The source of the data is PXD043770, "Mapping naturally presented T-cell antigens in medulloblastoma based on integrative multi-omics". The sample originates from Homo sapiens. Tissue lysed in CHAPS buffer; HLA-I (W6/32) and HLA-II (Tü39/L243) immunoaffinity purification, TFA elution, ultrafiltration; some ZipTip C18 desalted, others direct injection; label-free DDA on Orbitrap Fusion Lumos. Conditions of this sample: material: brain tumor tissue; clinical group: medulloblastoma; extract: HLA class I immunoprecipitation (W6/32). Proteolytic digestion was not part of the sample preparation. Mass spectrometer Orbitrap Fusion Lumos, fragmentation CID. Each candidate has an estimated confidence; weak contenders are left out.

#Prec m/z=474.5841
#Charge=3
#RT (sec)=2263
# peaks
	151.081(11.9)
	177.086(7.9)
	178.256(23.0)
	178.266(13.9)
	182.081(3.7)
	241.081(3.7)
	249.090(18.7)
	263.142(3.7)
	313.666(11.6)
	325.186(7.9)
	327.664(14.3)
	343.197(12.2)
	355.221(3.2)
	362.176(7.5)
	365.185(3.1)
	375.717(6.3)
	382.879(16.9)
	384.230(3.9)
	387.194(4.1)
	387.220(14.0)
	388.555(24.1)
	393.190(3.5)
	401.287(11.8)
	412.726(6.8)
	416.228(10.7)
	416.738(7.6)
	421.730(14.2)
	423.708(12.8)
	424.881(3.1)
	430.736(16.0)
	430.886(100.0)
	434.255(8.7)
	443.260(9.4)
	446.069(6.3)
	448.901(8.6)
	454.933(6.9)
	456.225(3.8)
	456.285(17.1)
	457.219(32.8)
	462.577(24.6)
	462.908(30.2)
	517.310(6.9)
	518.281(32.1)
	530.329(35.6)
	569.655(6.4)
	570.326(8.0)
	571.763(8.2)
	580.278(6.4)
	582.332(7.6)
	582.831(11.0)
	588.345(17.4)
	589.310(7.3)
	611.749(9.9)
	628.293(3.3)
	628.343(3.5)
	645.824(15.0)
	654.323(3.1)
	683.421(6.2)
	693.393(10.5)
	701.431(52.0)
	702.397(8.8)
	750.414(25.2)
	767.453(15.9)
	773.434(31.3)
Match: EEKREGYERLL, probability 0.99
Formula: C61H100N18O21 | Calculated mass: 1420.7310 Da | Intensity explained: 23% | Protein: Ferritin light chain (FTL, P02792) | Protein positions: 57-67
Assignments:
401.29,y(3)
530.33,y(4)
693.39,y(5)
750.41,y(6)
375.72,y(6)^2
518.28,y(8)^2
582.33,y(9)^2
388.56,y(9)^3
387.19,b(3)
365.19,b(6)^2
645.82,b(10)^2
241.08,b(2)-H2O
263.14,b(4)-H2O^2
654.32,b(5)-H2O
327.66,b(5)-H2O^2
580.28,b(9)-H2O^2
Further peaks fit a co-eluting peptide: TM(+15.99)LARLASA (2+), giving y(2) 177.09, b(2) 249.09, b(3) 362.18, y(5) 517.31, y(6) 588.35, b(5) 589.31, y(7) 701.43, b(6) 702.40, b(7) 773.43